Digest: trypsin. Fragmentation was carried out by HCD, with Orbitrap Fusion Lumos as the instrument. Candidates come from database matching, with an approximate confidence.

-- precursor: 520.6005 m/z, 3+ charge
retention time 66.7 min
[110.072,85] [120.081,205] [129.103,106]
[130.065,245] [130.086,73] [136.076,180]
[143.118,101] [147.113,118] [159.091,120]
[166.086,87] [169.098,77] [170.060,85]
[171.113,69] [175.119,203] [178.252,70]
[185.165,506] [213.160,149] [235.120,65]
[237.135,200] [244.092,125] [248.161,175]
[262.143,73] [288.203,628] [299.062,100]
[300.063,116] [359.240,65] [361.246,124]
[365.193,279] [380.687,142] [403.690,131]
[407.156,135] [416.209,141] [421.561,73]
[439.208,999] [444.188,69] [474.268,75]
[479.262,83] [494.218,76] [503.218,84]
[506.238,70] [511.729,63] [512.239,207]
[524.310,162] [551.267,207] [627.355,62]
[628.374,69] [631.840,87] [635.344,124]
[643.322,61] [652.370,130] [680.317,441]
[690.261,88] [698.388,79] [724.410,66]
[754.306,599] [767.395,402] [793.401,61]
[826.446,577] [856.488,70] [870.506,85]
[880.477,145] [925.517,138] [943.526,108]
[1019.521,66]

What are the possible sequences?
#1 VHQWEIDQYLTK (confidence 0.99)

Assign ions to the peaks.
imm(H) 110.072, y_1-H2O+ 129.103, y_1-NH3+ 130.086, imm(Y) 136.076, y_1+ 147.113, imm(W) 159.091, b_2+ 237.135, y_2+ 248.161, y_3+ 361.246, b_3+ 365.193, int. DQY 407.156, int. QWE 444.188, y_4+ 524.310, y_5-NH3+ 635.344, y_5+ 652.370, b_5+ 680.317, y_6+ 767.395, b_6+ 793.401, y_7+ 880.477
Another precursor seems to contribute: IVGAAGYFLK/2 at m/z 519.80, with b_2+ 213.160, y_5+ 627.355, y_6+ 698.388, y_8+ 826.446, y_9+ 925.517